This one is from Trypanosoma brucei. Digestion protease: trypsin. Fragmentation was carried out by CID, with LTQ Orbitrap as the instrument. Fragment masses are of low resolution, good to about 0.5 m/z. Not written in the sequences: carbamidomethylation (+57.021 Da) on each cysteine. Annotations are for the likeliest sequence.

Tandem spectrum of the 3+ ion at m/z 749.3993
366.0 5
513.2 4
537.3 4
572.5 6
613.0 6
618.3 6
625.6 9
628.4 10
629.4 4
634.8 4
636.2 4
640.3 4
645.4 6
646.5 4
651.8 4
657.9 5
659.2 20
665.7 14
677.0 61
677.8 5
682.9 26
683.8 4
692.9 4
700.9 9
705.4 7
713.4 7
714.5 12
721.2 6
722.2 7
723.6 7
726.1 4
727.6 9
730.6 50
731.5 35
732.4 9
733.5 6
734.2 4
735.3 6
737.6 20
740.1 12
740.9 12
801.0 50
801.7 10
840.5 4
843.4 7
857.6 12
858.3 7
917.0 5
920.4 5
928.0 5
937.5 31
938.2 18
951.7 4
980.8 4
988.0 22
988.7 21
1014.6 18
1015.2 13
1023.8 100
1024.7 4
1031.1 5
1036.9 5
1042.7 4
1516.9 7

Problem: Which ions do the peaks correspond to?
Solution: 730.6: y6 | 843.4: y7 | 1042.7: y9 | 572.5: y10(2+) | 665.7: y11(2+) | 700.9: y12(2+) | 801.0: y14(2+) | 857.6: y15(2+) | 937.5: y16(2+) | 625.6: y16(3+) | 988.0: y17(2+) | 659.2: y17(3+) | 1023.8: y18(2+) | 682.9: y18(3+) | 1516.9: b14 | 713.4: y6-NH3 | 1014.6: y18-H2O(2+) | 677.0: y18-H2O(3+) | 714.5: y19-H2O(3+) | 628.4: b6-H2O | 629.4: b6-H2O+i

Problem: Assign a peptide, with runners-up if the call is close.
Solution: SLATCIISAWTAKLPEETVR [0.99]